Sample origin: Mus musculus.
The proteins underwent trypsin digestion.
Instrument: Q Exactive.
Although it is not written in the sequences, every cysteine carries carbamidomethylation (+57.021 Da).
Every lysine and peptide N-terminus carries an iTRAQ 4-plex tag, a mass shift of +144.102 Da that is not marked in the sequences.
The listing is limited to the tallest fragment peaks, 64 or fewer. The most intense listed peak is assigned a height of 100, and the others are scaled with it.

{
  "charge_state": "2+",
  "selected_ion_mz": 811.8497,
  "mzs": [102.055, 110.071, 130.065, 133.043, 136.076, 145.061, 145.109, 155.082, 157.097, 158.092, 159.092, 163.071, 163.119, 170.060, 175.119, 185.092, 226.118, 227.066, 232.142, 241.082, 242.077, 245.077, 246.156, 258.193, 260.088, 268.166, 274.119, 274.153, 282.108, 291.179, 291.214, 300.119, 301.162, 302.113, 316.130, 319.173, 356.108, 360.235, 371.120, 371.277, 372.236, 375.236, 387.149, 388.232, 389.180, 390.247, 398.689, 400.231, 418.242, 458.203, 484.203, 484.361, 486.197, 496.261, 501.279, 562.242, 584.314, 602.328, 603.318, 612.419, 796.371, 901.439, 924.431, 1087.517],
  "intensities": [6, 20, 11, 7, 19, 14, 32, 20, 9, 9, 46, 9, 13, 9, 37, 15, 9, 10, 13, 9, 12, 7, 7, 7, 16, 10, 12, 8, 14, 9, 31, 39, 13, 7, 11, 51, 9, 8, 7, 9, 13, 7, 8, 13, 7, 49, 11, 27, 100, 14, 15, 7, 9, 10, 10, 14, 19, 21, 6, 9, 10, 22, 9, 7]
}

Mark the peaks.
y2 +GS at 163.071, b1 +S at 232.142, b2 +S at 319.173, b3 +V at 418.242, b5 +PS at 602.328, b8 +PSD at 901.439, b9 +W at 1087.517, y2-H2O at 145.061, y3-H2O at 260.088, b2-H2O at 301.162, b3-H2O at 400.231, b5-H2O at 584.314, a2 at 291.179, a3 at 390.247, internal PS-CO at 157.097, internal PS at 185.092, internal ED-H2O at 227.066, internal ED at 245.077, internal DW-CO at 274.119, internal PSD-H2O at 282.108, internal PSD at 300.119, internal DW at 302.113, internal WE at 316.130, internal SPSD at 387.149, internal PSPSD at 484.203, internal PSDW at 486.197, immonium E at 102.055, immonium W at 159.092, cleaved tag at 145.109

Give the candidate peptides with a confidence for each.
{"SSVPSPSDWEEDGS": 0.99}

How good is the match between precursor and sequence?
Theoretical m/z 811.8506; mass error -1.1 ppm.

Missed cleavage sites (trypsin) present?
No missed cleavages.

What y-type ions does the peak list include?
y2.